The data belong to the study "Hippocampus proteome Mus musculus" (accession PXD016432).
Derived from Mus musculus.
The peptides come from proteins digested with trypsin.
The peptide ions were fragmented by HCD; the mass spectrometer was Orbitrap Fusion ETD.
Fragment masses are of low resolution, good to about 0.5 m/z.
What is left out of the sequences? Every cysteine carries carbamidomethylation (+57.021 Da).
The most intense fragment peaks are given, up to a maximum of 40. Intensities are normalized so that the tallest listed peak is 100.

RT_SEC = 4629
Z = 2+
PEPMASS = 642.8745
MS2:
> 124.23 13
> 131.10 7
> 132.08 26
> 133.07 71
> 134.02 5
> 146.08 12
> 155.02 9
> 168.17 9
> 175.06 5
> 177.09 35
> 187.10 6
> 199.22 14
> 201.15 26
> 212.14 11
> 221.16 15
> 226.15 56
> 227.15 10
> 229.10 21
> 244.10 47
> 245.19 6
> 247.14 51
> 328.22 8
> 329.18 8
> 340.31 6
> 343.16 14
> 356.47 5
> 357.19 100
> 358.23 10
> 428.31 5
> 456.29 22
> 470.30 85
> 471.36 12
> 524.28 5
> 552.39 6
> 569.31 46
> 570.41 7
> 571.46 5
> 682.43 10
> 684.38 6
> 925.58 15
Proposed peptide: (+43.01)-SLLLVDQLIDL
How sure: good, 90%
Modified residues: carbamylation on the N-terminus | Elemental formula: C58H101N13O19 | Precursor mass error: +0.6 ppm | Cleavages seen: 9 of 10 | Organism: Mus musculus | Precursor neutral mass: 1283.734 Da | Order not shown by the fragments: Q7-L8
Fragment annotation: b3 357.19, b4 470.30, b2-18 226.15, y2 247.14, b2 244.10, b5 569.31, y1 132.08, y4-17 456.29, y2-18 229.10, b8 925.58, y3-17 343.16, b4+i 471.36, b3+i 358.23, a3 329.18, b1 131.10, b5+i 570.41, b6 684.38, b5-17 552.39